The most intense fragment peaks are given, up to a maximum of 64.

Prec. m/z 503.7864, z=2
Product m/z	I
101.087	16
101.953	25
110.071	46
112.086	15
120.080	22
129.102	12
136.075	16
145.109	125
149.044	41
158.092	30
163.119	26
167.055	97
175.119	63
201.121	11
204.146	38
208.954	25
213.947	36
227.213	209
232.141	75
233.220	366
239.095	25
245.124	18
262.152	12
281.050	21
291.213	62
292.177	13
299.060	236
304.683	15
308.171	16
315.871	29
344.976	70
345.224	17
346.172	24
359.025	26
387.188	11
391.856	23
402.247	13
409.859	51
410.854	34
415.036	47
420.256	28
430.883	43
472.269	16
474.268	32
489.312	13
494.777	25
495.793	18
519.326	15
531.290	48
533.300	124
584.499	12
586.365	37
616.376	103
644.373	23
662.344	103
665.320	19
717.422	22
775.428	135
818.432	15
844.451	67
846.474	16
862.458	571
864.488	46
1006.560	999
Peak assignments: 175.119 -> y1 +R, 262.152 -> y2 +S, 533.300 -> y5 +GIT, 662.344 -> y6 +E, 775.428 -> y7 +L, 232.141 -> b1 +(+144.10)-S, 345.224 -> b2 +L, 474.268 -> b3 +E, 531.290 -> b4 +G, 644.373 -> b5 +I, 158.092 -> y1-NH3, 245.124 -> y2-NH3, 346.172 -> y3-NH3, 204.146 -> a1, 616.376 -> a5, 494.777 -> prec-H2O 2+, 1006.560 -> prec, 112.086 -> Imm-R-NH3, 145.109 -> tag ion
Proposed sequence: (+144.10)-SLEGITSR (99%)
Molecular formula: C39[13C]3H75N12[15N]O15
Calculated monoisotopic mass: 1005.5577 Da
Precursor mass error: +0.6 ppm
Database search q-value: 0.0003
Observed mass: 1005.558 Da
Order not shown by the fragments: none

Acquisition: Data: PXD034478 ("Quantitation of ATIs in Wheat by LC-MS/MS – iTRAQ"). The study's record names Triticum aestivum and Triticum turgidum subsp. durum. The sample: material: wholemeal flour (grain); extract: total extractable protein (50% 1-propanol, Tris-HCl, DTT), tryptic peptides; itraq mix: control cultivar (114, 116) and ATI-silenced line (115, 117). Digestion: trypsin. The peptides were measured on Q Exactive HF.